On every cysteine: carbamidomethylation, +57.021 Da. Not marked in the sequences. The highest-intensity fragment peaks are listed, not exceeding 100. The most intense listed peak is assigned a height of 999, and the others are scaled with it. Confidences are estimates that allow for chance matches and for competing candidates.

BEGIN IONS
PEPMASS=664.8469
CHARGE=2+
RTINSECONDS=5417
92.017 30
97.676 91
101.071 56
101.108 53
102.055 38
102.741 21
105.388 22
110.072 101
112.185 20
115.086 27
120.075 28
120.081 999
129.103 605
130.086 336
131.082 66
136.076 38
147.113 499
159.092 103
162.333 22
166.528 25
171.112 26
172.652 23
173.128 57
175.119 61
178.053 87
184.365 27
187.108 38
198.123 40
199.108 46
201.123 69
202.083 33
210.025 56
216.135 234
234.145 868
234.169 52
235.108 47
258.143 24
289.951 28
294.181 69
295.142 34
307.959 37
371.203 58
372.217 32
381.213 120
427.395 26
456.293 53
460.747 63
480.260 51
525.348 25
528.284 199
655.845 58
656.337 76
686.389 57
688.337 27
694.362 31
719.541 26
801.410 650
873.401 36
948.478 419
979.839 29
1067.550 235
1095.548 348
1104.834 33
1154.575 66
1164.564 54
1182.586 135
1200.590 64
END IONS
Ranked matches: {"LSVRTEDFFSK": "near certain"}
Theoretical neutral mass: 1327.6772 Da; Error: +1.5 ppm; Matched intensity: 78%; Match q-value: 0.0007; Order not shown by the fragments: L1-S2, V3-R4, T5-E6
Assigned peaks:
- y1, 147.113
- y2, 234.145
- y3, 381.213
- y4, 528.284
- y7, 873.401
- b2, 201.123
- b4, 456.293
- b6, 686.389
- b7, 801.410
- b8, 948.478
- b9, 1095.548
- b10, 1182.586
- y1-H2O, 129.103
- y1-NH3, 130.086
- y2-H2O, 216.135
- b10-H2O, 1164.564
- a2, 173.128
- a9, 1067.550
- prec-H2O++, 655.845
- prec-NH3++, 656.337
- int SV, 187.108
- int FS, 235.108
- int FF, 295.142
- imm K, 101.108
- imm E, 102.055
- imm F, 120.081

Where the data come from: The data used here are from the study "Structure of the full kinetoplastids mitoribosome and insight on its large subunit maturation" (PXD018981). The study covers Leishmania tarentolae and Trypanosoma cruzi cruzi. The proteins were cleaved with trypsin. Instrument: Q Exactive, HCD.